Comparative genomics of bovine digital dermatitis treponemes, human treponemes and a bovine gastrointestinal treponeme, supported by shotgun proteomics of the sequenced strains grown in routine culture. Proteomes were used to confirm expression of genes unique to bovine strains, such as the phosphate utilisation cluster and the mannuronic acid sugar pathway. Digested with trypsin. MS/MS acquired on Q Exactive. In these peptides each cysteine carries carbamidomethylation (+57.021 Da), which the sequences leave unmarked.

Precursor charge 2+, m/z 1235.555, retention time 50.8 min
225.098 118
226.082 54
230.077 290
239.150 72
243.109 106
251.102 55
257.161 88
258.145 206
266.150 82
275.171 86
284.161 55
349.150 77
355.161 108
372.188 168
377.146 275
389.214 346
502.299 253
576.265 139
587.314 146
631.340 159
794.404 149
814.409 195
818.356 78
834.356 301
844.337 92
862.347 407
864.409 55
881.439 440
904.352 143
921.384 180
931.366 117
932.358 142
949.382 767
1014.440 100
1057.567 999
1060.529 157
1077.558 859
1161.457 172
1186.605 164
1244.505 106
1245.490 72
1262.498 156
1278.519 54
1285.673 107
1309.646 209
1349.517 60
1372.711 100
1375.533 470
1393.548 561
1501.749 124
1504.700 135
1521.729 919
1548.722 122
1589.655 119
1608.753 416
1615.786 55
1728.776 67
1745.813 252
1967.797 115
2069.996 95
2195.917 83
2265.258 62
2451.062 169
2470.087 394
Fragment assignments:
mz,ion
275.17,y2
389.21,y3
502.30,y4
631.34,y5
794.40,y6
881.44,y7
1077.56,y9
1309.65,y11
1521.73,y13
1608.75,y14
1745.81,y15
230.08,b2
377.15,b3
862.35,b7
949.38,b8
1161.46,b10
1262.50,b11
1393.55,b12
1589.66,b14
2195.92,b19
257.16,y2-H2O
258.15,y2-NH3
372.19,y3-NH3
864.41,y7-NH3
1060.53,y9-NH3
1504.70,y13-NH3
1728.78,y15-NH3
844.34,b7-H2O
931.37,b8-H2O
932.36,b8-NH3
1244.51,b11-H2O
1245.49,b11-NH3
1375.53,b12-H2O
349.15,a3
834.36,a7
921.38,a8
2470.09,parent
225.10,HS internal
243.11,NQ internal
251.10,SY internal
266.15,PVS-H2O internal
284.16,PVS internal
576.27,PVSYE internal
Candidates:
#1 DNFYGQHSPDTMPVSYELNQK: 0.99
Mods: none
Share of listed intensity explained: 77%
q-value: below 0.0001
Measured neutral mass: 2469.095 Da
Order not shown by the fragments: D1-N2, Y4-Q6, P9-D10, P13-V14, Q20-K21